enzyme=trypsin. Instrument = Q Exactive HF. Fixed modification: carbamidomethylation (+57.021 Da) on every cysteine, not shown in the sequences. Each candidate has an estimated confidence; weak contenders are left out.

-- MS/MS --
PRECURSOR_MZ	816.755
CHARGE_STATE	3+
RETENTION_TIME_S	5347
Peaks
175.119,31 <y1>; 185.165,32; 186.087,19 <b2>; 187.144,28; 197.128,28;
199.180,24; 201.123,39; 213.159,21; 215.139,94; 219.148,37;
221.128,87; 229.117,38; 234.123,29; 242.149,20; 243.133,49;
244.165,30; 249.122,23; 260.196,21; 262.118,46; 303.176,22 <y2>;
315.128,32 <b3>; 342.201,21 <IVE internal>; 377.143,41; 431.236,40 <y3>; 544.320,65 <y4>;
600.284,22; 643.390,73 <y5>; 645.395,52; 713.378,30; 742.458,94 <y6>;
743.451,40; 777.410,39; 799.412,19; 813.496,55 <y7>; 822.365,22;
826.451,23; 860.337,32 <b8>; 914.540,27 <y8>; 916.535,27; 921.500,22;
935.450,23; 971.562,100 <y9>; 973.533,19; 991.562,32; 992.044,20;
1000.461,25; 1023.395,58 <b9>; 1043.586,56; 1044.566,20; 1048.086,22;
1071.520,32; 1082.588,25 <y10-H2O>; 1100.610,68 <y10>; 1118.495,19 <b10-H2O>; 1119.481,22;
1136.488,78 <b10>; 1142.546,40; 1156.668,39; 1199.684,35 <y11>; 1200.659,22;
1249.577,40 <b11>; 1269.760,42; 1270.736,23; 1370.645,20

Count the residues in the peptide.
Length: 22 residues.

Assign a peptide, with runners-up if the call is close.
QGEPGEDFYIIVEGTAVVLQQR
Assignment confidence: near certain, 99%

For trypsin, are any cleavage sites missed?
Zero.

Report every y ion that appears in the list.
y1, y2, y3, y4, y5, y6, y7, y8, y9, y10 and y11.